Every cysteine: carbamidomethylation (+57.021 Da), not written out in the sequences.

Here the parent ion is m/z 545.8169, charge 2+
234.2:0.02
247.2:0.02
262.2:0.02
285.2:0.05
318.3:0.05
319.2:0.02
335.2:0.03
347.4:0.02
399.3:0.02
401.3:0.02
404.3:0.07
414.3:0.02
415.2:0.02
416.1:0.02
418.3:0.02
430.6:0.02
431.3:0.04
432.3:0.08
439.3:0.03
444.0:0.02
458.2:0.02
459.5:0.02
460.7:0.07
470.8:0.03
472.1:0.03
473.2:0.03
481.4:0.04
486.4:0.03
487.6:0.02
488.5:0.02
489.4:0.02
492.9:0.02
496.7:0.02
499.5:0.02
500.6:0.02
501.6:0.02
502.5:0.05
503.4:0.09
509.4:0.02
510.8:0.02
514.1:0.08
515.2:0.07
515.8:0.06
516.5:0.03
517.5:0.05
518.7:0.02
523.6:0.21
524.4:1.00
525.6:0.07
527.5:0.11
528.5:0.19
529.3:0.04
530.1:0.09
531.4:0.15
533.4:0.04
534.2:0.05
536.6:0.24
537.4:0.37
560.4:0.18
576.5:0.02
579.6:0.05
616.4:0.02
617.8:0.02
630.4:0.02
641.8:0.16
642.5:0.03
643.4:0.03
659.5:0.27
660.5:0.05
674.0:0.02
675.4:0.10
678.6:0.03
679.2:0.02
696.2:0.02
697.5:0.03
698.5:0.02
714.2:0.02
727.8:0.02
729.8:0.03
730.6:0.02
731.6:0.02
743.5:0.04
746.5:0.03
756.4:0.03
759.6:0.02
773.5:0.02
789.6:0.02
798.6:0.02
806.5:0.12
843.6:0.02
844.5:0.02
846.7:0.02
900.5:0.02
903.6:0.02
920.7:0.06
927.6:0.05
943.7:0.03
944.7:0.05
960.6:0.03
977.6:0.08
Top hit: IGNFVEIK(carb)K
ID confidence: high
Not ruled out: n/a
Mods: carbamylation on K8
Formula: C50H83N13O14
Calculated monoisotopic mass: 1089.6182 Da
Precursor mass error: +0.9 ppm
Explained intensity: 26%
Backbone bonds with an ion: 8 of 8
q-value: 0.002
Protein match: Bifunctional protein GlmU (glmU, P14192)
Protein's organism: Bacillus subtilis
Peak assignments: 659.5 y5; 536.6 prec-H2O(2+); 560.4 y4; 531.4 b5; 806.5 y6; 503.4 a5; 977.6 y8; 432.3 b4; 920.7 y7; 285.2 b3; 318.3 y2; 927.6 b8-NH3; 944.7 b8; 431.3 y3; 756.4 b7-NH3; 960.6 y8-NH3

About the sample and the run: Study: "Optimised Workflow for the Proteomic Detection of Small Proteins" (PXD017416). Taxon: Bacillus subtilis subsp. subtilis str. 168. Sample conditions: strain: 168 trp+; material: cells; extract: Lys-C digest; method: LTQ Orbitrap Elite, CID. Fragmentation = CID. Expect fragment mass errors of up to 0.5 m/z.